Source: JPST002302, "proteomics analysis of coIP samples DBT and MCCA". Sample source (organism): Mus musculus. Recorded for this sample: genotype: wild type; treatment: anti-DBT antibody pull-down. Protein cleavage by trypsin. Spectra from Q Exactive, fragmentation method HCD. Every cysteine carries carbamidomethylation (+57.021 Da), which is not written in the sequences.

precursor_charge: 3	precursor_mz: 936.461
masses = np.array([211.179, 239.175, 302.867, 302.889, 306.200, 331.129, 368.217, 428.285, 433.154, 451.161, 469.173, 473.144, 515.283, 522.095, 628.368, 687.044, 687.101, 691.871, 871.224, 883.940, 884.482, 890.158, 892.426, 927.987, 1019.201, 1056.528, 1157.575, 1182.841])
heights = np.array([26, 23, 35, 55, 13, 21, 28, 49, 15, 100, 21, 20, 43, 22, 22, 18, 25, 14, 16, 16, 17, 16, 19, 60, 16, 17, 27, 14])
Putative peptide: [Delta:H(2)C(2)]-IVEFLQSFDEITAMTGDGVNDAPALK
ID confidence: tentative
Assignments: 428.285 (y4), 884.482 (y9), 1056.528 (y11), 1157.575 (y12), 239.175 (b2), 368.217 (b3), 515.283 (b4), 628.368 (b5), 211.179 (a2)